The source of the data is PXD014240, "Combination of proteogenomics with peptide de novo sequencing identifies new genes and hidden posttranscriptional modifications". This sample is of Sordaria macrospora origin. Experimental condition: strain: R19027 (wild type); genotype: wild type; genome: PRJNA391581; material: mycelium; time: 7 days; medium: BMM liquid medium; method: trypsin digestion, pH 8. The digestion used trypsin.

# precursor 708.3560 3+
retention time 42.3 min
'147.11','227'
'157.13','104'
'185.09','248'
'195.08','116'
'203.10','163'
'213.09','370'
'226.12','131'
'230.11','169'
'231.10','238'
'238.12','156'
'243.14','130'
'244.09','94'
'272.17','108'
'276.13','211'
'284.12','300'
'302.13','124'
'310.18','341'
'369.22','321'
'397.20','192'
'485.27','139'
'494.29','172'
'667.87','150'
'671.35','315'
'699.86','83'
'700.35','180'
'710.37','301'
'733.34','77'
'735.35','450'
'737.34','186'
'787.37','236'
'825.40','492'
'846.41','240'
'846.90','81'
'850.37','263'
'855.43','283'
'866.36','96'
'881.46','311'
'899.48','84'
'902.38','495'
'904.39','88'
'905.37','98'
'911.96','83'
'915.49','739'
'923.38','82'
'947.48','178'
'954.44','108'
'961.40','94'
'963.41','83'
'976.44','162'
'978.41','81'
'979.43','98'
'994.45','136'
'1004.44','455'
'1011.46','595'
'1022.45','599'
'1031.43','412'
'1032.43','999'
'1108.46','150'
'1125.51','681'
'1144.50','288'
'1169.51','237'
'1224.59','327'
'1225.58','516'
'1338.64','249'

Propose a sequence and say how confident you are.
ETAIENKIVNGEDSEALYK
Probability: 99%

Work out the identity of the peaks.
y1 147.11, a2 203.10, b2-H2O 213.09, b2 231.10, b3-H2O 284.12, b3 302.13, y2 310.18, b4-H2O 397.20, int(IENK) 485.27, y4 494.29, y6 710.37, y7 825.40, y15-NH3++ 846.41, b8-H2O 881.46, b8 899.48, y8 954.44, y9 1011.46, y10 1125.51

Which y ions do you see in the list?
y1, y2, y4, y6, y7, y8, y9 and y10.

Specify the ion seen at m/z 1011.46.
Assignment for m/z 1011.46: y9, i.e. the last 9 residues (GEDSEALYK), charge 1+.